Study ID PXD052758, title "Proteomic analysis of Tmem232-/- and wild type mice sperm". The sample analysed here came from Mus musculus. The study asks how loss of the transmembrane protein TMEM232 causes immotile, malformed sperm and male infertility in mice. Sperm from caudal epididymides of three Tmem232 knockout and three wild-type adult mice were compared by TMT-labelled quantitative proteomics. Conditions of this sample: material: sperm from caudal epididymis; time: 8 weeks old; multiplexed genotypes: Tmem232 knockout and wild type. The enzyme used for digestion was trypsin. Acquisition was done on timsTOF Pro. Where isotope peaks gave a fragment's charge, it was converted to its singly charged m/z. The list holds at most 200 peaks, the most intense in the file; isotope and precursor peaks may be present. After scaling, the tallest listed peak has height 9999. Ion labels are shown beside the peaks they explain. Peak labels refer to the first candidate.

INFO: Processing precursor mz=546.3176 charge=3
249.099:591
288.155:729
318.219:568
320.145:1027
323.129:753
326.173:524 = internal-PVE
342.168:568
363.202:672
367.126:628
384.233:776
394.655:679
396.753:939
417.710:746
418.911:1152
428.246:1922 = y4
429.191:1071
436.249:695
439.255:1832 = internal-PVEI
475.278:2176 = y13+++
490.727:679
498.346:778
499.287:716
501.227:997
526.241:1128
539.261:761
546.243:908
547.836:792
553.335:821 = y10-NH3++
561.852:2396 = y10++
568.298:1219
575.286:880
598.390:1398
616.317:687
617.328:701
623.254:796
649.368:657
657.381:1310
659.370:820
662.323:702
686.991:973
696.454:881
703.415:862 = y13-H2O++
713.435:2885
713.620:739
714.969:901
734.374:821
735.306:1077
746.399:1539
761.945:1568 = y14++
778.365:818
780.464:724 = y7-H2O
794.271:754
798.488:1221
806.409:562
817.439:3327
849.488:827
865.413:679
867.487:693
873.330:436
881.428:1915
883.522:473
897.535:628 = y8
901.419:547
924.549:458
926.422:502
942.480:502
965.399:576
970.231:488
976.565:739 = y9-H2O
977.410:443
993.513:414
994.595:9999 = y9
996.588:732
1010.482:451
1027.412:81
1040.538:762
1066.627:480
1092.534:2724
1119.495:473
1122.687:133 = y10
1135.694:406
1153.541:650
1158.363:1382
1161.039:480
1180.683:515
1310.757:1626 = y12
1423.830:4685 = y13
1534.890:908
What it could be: {"NVLGMKPVEIKPSPK": 0.99}
Modified residues: none
Molecular formula: C74H129N19O20S
Error: -4.4 ppm
Intensity explained: 33%
Protein match: SPATA31 subfamily H member 1 (Spata31h1, A0A1W2P6U8)